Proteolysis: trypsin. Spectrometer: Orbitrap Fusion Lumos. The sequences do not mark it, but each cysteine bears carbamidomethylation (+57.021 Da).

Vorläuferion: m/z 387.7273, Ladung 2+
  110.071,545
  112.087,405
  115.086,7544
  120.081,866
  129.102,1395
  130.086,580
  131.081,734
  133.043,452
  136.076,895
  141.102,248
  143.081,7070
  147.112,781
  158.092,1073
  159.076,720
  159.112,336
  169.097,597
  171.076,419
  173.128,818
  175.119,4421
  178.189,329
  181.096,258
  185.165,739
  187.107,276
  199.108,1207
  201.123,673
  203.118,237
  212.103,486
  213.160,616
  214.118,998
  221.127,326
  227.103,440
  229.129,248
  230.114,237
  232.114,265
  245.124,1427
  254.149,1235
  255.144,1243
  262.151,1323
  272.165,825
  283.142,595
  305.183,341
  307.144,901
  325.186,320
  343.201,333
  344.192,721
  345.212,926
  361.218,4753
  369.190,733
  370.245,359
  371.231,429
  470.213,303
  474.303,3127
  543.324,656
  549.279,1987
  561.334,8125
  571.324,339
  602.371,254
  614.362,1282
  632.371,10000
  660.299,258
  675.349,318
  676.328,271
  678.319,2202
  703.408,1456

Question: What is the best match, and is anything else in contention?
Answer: AAASLVSR
Confidence: 99%
Alternative assignments: -

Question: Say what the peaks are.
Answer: R-NH3 immonium 112.087, a2 115.086, int. AS-CO 131.081, b2 143.081, y1-NH3 158.092, int. AS 159.076, int. VS-CO 159.112, int. VS-H2O 169.097, int. SL-CO 173.128, y1 175.119, int. LV-CO 185.165, int. VS 187.107, int. SL 201.123, int. AAS-H2O 212.103, int. LV 213.160, b3 214.118, int. AAS 230.114, y2-NH3 245.124, y2 262.151, y5-H2O^2 272.165, b4-H2O 283.142, y7-H2O^2 343.201, y3-NH3 344.192, y3 361.218, int. ASLV 371.231, y4 474.303, y5-H2O 543.324, y5 561.334, y6-H2O 614.362, y6 632.371, y7 703.408

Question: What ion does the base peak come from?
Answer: m/z 632.371, ion y6, the last 6 residues (ASLVSR), charge 1+.